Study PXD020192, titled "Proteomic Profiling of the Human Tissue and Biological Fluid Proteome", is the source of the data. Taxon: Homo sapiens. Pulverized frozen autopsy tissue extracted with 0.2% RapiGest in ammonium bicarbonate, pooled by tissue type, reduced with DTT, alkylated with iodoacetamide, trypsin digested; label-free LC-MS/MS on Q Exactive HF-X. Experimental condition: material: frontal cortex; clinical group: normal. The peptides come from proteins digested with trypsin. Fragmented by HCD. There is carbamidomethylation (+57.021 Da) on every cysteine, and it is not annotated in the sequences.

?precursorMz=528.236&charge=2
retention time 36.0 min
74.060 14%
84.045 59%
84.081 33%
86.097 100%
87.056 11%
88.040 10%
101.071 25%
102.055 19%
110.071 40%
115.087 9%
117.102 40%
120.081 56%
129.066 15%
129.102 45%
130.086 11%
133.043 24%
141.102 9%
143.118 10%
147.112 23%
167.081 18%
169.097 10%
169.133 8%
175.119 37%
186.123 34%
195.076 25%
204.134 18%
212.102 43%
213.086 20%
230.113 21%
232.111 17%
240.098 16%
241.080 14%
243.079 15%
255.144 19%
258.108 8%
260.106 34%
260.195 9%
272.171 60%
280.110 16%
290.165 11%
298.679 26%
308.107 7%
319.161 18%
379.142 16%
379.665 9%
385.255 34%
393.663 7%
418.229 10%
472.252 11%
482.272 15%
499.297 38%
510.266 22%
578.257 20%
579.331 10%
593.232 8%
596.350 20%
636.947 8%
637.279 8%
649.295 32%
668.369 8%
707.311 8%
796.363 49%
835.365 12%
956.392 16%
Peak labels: 147.112 [y(1) +K]; 204.134 [y(2) +G]; 319.161 [y(3) +D]; 418.229 [y(4) +V]; 578.257 [y(5) +C]; 649.295 [y(6) +A]; 796.363 [y(7) +F]; 956.392 [y(8) +C]; 260.106 [b(2) +VC]; 129.102 [y(1)-H2O]; 130.086 [y(1)-NH3]; 186.123 [y(2)-H2O]; 232.111 [a(2)]; 379.142 [internal-CFA]; 84.081 [imm. K-NH3]; 88.040 [imm. D]; 120.081 [imm. F]; 133.043 [imm. C(cam)]
Putative peptide: VCFACVDGK (99%)
Chemical formula: C44H70N12O14S2
Matched intensity: 33%
Protein match: Clathrin heavy chain 1 (CLTC, Q00610)
Protein positions: 1256-1264
Order not fixed by the main ion series: none